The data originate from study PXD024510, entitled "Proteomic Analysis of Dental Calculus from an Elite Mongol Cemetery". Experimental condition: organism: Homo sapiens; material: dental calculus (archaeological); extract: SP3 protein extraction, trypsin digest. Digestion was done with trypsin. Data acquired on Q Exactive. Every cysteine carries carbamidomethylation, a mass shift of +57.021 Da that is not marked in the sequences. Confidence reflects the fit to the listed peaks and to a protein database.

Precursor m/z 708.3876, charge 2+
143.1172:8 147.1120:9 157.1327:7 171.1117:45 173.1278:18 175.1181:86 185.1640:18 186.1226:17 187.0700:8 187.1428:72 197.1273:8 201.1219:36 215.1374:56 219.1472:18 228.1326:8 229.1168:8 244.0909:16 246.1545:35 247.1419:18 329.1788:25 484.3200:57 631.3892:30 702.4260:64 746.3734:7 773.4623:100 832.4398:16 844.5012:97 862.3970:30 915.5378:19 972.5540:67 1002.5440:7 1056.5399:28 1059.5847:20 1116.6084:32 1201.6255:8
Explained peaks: 143.1172 (a2), 171.1117 (b2), 175.1181 (y1), 187.0700 (GE internal), 244.0909 (GEG internal), 484.3200 (y4), 631.3892 (y5), 702.4260 (y6), 773.4623 (y7), 844.5012 (y8), 915.5378 (y9), 972.5540 (y10), 1059.5847 (y11), 1116.6084 (y12)
Potential peptides: {"LGEGSGAAAAFPLVR": 0.99}
Elemental formula: C63H102N18O19; Calculated monoisotopic mass: 1414.7569 Da; Precursor mass error: +2.7 ppm; Share of listed intensity explained: 59%; Bonds covered: 11 of 14; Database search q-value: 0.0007; Measured neutral mass: 1414.761 Da